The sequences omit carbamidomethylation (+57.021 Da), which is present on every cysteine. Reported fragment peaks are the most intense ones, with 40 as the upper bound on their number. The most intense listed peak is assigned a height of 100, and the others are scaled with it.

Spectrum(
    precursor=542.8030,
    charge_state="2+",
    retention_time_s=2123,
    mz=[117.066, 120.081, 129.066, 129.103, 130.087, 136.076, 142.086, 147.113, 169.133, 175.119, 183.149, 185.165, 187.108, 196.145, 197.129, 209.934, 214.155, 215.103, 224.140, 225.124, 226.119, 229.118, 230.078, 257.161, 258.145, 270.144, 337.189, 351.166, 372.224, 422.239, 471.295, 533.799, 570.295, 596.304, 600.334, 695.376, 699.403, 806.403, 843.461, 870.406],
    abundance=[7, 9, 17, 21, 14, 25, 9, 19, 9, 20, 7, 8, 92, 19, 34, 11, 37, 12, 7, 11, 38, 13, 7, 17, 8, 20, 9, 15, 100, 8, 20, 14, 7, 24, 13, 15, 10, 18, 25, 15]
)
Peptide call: QIGSVEVPQK
Probability correct: 99%
Calculated mass: 1083.5924 Da | Error: -0.9 ppm | Explained intensity: 70% | Cleavages seen: 6 of 9 | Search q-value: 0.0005 | From protein: Elongation factor 4 (lepA, Q182F4) | Organism: Clostridioides difficile | Measured neutral mass: 1083.591 Da
Matched peaks: {"y1-H2O": 129.10, "y1-NH3": 130.09, "y1": 147.11, "internal VP-CO": 169.13, "internal SV": 187.11, "internal VP": 197.13, "a2": 214.16, "b2-H2O": 224.14, "b2-NH3": 225.12, "internal PQ": 226.12, "internal VE": 229.12, "y2-H2O": 257.16, "y2-NH3": 258.15, "y3": 372.22, "y8^2": 422.24, "y4": 471.30, "parent-H2O^2": 533.80, "b6-H2O": 596.30, "y5": 600.33, "b7-H2O": 695.38, "y6": 699.40, "y8": 843.46}

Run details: Sampled organism(s): Clostridioides difficile 630. Sample conditions: strain: 630; material: spores; extract: total spore proteins, urea 8 M. Peptides were generated by digestion with trypsin. These are HCD spectra acquired on Q Exactive HF.